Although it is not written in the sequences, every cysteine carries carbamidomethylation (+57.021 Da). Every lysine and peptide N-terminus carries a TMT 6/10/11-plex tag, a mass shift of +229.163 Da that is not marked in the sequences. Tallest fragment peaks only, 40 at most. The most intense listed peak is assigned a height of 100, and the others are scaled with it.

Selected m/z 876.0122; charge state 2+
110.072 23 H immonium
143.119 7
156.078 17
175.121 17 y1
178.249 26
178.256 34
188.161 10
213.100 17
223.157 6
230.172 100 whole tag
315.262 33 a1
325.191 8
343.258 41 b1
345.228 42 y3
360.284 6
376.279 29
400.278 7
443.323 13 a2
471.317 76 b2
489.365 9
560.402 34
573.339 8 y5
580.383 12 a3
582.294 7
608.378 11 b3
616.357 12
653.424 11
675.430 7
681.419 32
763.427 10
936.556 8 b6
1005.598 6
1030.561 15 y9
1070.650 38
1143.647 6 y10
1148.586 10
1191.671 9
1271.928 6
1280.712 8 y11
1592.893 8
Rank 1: LQHLTNLELDGIR - 0.99
PTMs: only the fixed ones | Formula: C74[13C]4H132N21[15N]O23 | Matched intensity: 53% | Bond coverage: 8 of 12 | Protein's organism: Desulfitobacterium hafniense | Residues whose order the peaks leave open: T5-N6, L7-E8, L9-D10, G11-I12

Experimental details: The sample was prepared from Desulfitobacterium hafniense DCB-2. Conditions of this sample: strain: DCB-2; material: cells; extract: OFF-Gel peptide fraction; fraction: 05. The enzyme used for digestion was trypsin. Peptides were fragmented with HCD and the spectra were recorded on Orbitrap Fusion Lumos.